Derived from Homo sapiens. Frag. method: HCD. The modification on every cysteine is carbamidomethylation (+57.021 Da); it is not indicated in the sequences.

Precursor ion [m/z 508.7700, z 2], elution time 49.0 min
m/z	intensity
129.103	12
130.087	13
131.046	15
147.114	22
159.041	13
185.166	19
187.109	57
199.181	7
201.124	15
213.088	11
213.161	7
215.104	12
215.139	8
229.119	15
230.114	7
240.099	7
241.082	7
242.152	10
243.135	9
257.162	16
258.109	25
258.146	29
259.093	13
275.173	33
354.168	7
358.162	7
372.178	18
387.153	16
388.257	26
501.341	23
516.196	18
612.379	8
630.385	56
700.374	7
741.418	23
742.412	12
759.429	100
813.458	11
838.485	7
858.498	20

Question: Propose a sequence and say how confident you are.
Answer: (+43.01)-DVEELIQK
ID confidence: 0.99

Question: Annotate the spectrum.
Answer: 759.429 = y6, 630.385 = y5, 275.173 = y2, 258.146 = y2-NH3, 388.257 = y3, 258.109 = b2, 501.341 = y4, 741.418 = y6-H2O, 147.114 = y1, 858.498 = y7, 516.196 = b4, 372.178 = internal EEL, 387.153 = b3, 257.162 = y2-H2O, 131.046 = a1, 201.124 = internal VE-CO, 229.119 = internal VE, 159.041 = b1, 259.093 = internal EE, 130.087 = y1-NH3, 129.103 = y1-H2O, 242.152 = internal IQ, 243.135 = internal EL, 612.379 = y5-H2O, 215.139 = internal EL-CO, 358.162 = internal VEE, 241.082 = internal EE-H2O, 354.168 = internal EEL-H2O, 230.114 = a2, 240.099 = b2-H2O

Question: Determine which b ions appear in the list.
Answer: b1, b2, b3 and b4.